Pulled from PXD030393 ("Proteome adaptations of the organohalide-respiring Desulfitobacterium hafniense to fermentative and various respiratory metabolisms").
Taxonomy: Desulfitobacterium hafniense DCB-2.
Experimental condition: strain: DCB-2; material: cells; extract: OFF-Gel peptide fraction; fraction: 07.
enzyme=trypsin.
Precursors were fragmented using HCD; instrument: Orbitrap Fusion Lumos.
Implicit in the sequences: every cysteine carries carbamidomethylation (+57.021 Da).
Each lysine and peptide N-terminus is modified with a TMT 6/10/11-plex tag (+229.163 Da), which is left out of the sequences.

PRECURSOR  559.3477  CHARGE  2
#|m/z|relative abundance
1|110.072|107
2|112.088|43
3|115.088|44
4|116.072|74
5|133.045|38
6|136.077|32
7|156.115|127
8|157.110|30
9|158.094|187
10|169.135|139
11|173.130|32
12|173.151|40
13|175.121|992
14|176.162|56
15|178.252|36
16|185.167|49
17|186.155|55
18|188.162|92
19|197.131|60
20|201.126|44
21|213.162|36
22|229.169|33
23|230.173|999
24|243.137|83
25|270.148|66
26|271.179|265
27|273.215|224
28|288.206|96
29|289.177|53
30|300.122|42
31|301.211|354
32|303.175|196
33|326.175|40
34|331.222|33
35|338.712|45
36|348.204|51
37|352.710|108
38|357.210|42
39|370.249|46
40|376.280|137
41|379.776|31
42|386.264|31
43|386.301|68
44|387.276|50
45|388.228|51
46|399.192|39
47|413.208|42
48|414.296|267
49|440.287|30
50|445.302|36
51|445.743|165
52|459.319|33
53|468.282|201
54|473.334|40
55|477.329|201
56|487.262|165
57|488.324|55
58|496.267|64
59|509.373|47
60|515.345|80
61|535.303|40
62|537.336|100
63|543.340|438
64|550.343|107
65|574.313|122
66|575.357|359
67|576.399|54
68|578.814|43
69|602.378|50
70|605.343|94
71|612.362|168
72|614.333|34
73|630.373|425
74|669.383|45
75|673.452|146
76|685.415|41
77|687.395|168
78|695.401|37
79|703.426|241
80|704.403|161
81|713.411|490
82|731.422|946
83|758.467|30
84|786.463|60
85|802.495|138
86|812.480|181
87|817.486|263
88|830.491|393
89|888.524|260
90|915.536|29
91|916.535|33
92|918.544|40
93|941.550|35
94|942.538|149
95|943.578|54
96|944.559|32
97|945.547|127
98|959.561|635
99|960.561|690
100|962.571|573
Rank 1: ALESTVLR (99%)
Precursor error: +9.2 ppm
Explained intensity: 56%
Bonds covered: 7 of 7
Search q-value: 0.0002
Protein's organism: Desulfitobacterium hafniense
Precursor neutral mass: 1116.681 Da
Order taken from the database: none
Annotated peaks: y1 = 175.121, y2 = 288.206, y3 = 387.276, y4 = 488.324, y5 = 575.357, y6 = 704.403, y7 = 817.486, b1 = 301.211, b2 = 414.296, b3 = 543.340, b4 = 630.373, b5 = 731.422, b6 = 830.491, b7 = 943.578, y1-H2O = 157.110, y1-NH3 = 158.094, y2-NH3 = 271.179, y3-NH3 = 370.249, b4-H2O = 612.362, b5-H2O = 713.411, b6-H2O = 812.480, a1 = 273.215, a2 = 386.301, a3 = 515.345, a4 = 602.378, a5 = 703.426, a6 = 802.495, prec-H2O^2+ = 550.343, int. TV-CO = 173.130, int. VL-CO = 185.167, int. TV = 201.126, int. VL = 213.162, int. LE = 243.137, immonium R-NH3 = 112.088, cleaved tag = 230.173